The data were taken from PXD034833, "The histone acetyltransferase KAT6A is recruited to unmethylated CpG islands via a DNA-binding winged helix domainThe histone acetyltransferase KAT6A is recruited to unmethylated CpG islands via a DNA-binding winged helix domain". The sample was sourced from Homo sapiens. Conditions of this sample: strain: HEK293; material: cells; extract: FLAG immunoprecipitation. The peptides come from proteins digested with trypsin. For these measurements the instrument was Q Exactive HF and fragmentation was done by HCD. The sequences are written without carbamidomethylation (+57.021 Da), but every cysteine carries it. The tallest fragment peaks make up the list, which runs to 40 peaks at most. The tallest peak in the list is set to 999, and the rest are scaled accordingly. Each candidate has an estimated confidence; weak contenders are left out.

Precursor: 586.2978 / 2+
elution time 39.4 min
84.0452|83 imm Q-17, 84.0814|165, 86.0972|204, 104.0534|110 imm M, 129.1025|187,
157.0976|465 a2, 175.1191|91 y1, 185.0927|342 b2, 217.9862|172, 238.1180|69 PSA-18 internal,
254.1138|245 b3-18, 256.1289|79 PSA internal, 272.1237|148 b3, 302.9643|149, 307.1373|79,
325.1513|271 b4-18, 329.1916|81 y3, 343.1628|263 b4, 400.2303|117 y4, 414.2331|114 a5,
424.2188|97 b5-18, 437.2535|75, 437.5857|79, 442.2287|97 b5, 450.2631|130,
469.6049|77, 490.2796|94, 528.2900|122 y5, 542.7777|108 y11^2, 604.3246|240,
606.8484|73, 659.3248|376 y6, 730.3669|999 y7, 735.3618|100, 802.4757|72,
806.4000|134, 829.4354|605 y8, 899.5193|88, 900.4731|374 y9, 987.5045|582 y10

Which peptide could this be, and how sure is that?
SPSAVAMQAGPR (prob. 99%)

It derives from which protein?
Histone acetyltransferase KAT6A (KAT6A, Q92794), residues 1878 to 1889.

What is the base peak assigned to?
Ion y7 is the peak at m/z 730.3669: the last 7 residues (AMQAGPR), charge 1+.